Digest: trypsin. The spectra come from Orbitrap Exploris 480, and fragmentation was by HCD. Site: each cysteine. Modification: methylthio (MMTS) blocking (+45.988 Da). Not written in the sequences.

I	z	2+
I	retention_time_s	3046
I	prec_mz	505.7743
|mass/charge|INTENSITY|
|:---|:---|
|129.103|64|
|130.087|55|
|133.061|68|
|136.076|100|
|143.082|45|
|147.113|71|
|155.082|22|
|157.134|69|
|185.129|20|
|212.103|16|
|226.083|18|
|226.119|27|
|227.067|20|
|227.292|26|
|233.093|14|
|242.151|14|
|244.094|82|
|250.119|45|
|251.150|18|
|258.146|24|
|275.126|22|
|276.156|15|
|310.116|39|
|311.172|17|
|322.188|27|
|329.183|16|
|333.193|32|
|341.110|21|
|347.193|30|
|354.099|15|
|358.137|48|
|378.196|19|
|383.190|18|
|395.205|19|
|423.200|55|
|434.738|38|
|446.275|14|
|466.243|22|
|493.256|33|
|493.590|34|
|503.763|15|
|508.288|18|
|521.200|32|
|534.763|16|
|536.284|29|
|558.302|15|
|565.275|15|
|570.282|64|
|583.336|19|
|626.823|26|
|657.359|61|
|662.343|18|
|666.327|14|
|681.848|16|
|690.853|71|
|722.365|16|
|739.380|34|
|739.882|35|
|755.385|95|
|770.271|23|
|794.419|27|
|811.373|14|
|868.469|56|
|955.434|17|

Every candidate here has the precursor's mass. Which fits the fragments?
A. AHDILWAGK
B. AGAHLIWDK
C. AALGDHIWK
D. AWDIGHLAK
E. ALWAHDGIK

AALGDHIWK, labeled C. Tally of matched b and y ions: 1 for A, 1 for B, 10 for C, 1 for D and 2 for E.

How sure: near certain, 99%
Assigned peaks: 755.39 [y(6)]; 147.11 [y(1)]; 129.10 [y(1)-18]; 868.47 [y(7)]; 423.20 [internal LGDH]; 130.09 [y(1)-17]; 143.08 [b(2)]; 310.12 [internal GDH]; 434.74 [y(7)^2]; 333.19 [y(2)]; 378.20 [y(6)^2]; 583.34 [y(4)]; 565.28 [b(6)]; 446.28 [y(3)]; 242.15 [internal ALG]